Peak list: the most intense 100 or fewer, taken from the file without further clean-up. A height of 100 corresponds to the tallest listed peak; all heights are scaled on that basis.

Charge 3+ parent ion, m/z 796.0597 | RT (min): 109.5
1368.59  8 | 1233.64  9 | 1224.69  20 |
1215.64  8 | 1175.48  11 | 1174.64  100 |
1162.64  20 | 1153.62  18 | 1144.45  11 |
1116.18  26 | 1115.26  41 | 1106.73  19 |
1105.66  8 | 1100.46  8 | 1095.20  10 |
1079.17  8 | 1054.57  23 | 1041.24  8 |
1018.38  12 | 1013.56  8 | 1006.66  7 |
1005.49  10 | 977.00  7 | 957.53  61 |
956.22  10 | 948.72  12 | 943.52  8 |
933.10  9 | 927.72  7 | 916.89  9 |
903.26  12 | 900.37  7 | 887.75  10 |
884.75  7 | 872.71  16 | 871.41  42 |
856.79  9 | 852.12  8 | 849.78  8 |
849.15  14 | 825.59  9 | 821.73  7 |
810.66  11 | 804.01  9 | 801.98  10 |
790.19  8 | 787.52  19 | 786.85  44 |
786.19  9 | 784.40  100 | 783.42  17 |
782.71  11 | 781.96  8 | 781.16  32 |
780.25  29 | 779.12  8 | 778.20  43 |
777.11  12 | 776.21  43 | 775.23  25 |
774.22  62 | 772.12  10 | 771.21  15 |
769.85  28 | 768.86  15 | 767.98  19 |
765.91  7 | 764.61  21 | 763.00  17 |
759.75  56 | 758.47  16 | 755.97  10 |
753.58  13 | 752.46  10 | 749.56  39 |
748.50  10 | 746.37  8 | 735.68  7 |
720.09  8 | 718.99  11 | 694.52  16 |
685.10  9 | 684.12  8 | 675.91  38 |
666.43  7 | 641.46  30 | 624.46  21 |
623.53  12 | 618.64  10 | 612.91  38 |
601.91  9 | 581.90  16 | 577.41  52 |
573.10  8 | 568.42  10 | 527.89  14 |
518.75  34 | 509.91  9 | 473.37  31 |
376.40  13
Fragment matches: 376.40 -> y1; 509.91 -> y6^2; 577.41 -> b9^2; 612.91 -> b10^2; 624.46 -> y3; 641.46 -> b11^2; 675.91 -> b12-H2O^2; 685.10 -> b12^2; 749.56 -> b13-H2O^2; 758.47 -> b13^2; 784.40 -> y4; 790.19 -> p-H2O^3; 871.41 -> y5; 1018.38 -> y6; 1054.57 -> b8; 1105.66 -> y7; 1153.62 -> b9; 1162.64 -> y8; 1215.64 -> y9-H2O; 1224.69 -> b10; 1233.64 -> y9; 1368.59 -> b12
Sequences that fit:
  (tmt)-LPDDDPTAVAGSFSC(cam)TM(ox)K(tmt) (99%)
Elemental formula: C96[13C]8H166N22[15N]2O35S2 | Monoisotopic mass: 2385.1598 Da | Precursor error: -1.1 ppm | Explained intensity: 29% | Protein match: Coatomer subunit gamma-2 (COPG2, Q9UBF2) | Position in protein: 709-726 | Protein's organism: Homo sapiens | Residues whose order the peaks leave open: L1-A8, T16-M17

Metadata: Organism: Homo sapiens. Proteins were digested with trypsin. Precursors were fragmented using CID; instrument: Orbitrap Fusion Lumos. Fragments were measured at unit resolution, so match them within 0.5 m/z.